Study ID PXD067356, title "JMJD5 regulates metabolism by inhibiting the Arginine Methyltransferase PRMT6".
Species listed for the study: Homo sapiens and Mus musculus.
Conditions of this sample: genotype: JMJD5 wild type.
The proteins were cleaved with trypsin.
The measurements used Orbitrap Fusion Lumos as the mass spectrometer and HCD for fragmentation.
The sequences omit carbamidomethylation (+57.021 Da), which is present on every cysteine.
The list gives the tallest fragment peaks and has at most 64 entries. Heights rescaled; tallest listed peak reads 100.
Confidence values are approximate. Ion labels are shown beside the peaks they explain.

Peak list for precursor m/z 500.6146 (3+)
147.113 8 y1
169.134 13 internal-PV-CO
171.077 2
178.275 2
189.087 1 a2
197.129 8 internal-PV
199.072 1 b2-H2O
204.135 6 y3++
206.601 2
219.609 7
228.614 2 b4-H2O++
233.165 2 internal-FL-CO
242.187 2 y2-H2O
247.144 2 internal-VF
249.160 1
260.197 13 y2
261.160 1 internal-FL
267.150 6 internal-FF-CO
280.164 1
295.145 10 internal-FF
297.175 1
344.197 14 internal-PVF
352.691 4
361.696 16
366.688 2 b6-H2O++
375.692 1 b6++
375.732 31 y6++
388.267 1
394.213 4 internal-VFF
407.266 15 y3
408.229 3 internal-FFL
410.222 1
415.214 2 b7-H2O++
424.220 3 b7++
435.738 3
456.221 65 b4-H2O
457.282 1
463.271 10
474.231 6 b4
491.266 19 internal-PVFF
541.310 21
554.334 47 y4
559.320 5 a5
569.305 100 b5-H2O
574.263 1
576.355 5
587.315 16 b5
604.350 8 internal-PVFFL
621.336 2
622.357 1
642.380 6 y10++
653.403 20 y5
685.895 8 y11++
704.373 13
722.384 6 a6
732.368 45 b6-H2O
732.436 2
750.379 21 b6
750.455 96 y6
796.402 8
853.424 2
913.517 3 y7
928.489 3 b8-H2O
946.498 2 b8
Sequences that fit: {"ESTRLYPVFFLK": "99%"}
Formula: C73H110N16O18
Theoretical neutral mass: 1498.8184 Da
Mass error: +2.4 ppm
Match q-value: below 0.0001
Protein match: PMS1 protein homolog 1 (PMS1, P54277)
Location: 287-298
Taxon: Homo sapiens
Neutral mass: 1498.822 Da